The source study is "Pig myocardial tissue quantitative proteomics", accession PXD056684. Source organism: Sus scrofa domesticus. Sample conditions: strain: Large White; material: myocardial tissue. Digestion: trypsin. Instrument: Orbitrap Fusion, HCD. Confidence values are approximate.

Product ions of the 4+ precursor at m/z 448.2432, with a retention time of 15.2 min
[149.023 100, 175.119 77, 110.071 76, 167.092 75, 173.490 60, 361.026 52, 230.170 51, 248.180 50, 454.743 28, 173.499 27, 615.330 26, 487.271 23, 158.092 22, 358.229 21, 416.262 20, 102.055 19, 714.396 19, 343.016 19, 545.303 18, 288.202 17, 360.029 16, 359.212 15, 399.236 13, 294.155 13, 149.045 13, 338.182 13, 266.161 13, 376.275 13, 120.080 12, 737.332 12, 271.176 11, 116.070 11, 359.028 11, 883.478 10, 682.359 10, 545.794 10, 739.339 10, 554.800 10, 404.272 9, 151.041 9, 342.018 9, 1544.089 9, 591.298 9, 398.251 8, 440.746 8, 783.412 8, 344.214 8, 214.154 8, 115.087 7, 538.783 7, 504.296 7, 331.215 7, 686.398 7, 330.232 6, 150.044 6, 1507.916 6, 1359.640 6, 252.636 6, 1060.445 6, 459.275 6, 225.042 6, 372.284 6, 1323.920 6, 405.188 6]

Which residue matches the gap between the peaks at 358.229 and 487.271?
Gap of 129.042 observed, consistent with residue mass 129.043 for glutamate (E).

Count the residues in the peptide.
Residues: 12.

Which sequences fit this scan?
[TMT6plex]-QEQVH[Carbamidomethyl]VTHEQIR (0.90)

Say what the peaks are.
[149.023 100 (?), 175.119 77 (y1), 110.071 76 (imm. H), 167.092 75 (?), 173.490 60 (?), 361.026 52 (?), 230.170 51 (tag ion), 248.180 50 (?), 454.743 28 (b5^2), 173.499 27 (?), 615.330 26 (b3), 487.271 23 (b2), 158.092 22 (y1-NH3), 358.229 21 (b1), 416.262 20 (y3), 102.055 19 (imm. E), 714.396 19 (b4), 343.016 19 (?), 545.303 18 (y4), 288.202 17 (y2), 360.029 16 (?), 359.212 15 (?), 399.236 13 (y3-NH3), 294.155 13 (?), 149.045 13 (?), 338.182 13 (internal-VTH), 266.161 13 (?), 376.275 13 (?), 120.080 12 (?), 737.332 12 (?), 271.176 11 (y2-NH3), 116.070 11 (?), 359.028 11 (?), 883.478 10 (?), 682.359 10 (y5), 545.794 10 (b7-H2O^2), 739.339 10 (?), 554.800 10 (b7^2), 404.272 9 (?), 151.041 9 (?), 342.018 9 (?), 1544.089 9 (?), 591.298 9 (?), 398.251 8 (y3-H2O), 440.746 8 (?), 783.412 8 (y6), 344.214 8 (?), 214.154 8 (?), 115.087 7 (?), 538.783 7 (y8^2), 504.296 7 (?), 331.215 7 (?), 686.398 7 (a4), 330.232 6 (a1), 150.044 6 (?), 1507.916 6 (?), 1359.640 6 (?), 252.636 6 (?), 1060.445 6 (?), 459.275 6 (a2), 225.042 6 (?), 372.284 6 (?), 1323.920 6 (?), 405.188 6 (?)]

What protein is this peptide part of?
Titin (A0A8D0P1X1), residues 502 to 513 (not unique: other genes encoding it, 32).